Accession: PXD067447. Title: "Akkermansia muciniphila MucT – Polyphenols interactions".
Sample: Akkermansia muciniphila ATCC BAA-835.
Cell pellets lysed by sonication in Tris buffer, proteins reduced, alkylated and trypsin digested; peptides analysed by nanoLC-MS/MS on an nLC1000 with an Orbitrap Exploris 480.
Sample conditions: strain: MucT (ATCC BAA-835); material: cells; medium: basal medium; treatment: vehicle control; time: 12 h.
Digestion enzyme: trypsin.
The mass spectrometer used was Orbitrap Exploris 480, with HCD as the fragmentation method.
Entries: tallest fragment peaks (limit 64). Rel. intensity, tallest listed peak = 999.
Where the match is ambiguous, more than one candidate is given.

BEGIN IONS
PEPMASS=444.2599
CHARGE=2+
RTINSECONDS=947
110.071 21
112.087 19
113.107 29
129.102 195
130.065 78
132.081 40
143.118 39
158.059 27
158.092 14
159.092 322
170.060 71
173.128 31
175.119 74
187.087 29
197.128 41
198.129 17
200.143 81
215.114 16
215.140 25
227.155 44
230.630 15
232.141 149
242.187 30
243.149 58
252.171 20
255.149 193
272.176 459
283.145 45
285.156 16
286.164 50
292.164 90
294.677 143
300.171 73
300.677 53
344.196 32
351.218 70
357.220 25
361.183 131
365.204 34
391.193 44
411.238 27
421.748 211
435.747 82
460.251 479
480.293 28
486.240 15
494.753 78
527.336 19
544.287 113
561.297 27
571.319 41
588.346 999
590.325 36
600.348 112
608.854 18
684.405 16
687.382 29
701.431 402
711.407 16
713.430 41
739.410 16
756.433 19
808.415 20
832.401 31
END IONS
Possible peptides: {"WLKVEGR": "confident, 99%"}
PTMs: none; Chemical formula: C41H66N12O10; Mass error: +3.1 ppm; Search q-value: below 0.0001; From protein: NADPH-dependent 7-cyano-7-deazaguanine reductase (queF, B2UN89); Location: 108-114; Observed mass: 886.505 Da
Peak identities: immonium R-NH3 112.087; y1-NH3 158.092; immonium W 159.092; y1 175.119; y2-NH3 215.114; y4^2 230.630; y2 232.141; internal LK 242.187; a2 272.176; y5-NH3^2 286.164; y5^2 294.677; b2 300.171; y6^2 351.218; y3 361.183; b3-NH3 411.238; precursor-NH3^2 435.747; y4 460.251; b4 527.336; y5-NH3 571.319; y5 588.346; y6-NH3 684.405; y6 701.431